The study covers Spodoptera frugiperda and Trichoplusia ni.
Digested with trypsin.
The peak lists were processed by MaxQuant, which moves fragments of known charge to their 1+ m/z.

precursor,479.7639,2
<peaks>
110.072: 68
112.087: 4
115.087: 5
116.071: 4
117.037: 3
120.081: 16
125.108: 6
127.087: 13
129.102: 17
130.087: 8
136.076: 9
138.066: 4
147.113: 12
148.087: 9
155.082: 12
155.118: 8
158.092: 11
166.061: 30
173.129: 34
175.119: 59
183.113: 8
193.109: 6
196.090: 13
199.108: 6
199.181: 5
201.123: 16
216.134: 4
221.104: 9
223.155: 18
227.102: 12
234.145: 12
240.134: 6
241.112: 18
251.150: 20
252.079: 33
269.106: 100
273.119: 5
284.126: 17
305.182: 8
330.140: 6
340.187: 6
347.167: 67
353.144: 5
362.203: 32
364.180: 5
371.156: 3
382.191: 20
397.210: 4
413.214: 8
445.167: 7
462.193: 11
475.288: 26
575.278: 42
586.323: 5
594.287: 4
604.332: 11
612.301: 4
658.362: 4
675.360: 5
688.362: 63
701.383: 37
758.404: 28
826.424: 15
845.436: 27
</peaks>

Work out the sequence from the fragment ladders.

The precursor m/z of 479.7639 at charge 2+ translates to a neutral mass of 957.513 Da.

y ions in order from the C-terminus, measured from water plus a proton (19.018):
y1 147.113: +128.095 = K
y2 234.145: +87.032 = S
y3 305.182: +71.037 = A
y4 362.203: +57.021 = G
y5 475.288: +113.085 = L/I
y6 604.332: +129.044 = E
y7 701.383: +97.051 = P
y8 758.404: +57.021 = G
y9 845.436: +87.032 = S
MH+ exceeds the last y ion by 113.08, corresponding to L/I

The peptide matched here is LSGPELGASK; its mass is calculated as 957.513 Da. The masses do not tell L from I, so that choice is not read from the ladders.

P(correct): 0.99
Peak assignments: y1-H2O at 129.102; y1-NH3 at 130.087; y1 at 147.113; a2 at 173.129; b2-H2O at 183.113; b2 at 201.123; y2-H2O at 216.134; y2 at 234.145; b3-H2O at 240.134; int. GPE at 284.126; y3 at 305.182; int. PEL at 340.187; y4 at 362.203; int. SGPE at 371.156; int. GPEL at 397.210; y5 at 475.288; y6-H2O at 586.323; y6 at 604.332; y7 at 701.383; y8 at 758.404; y9 at 845.436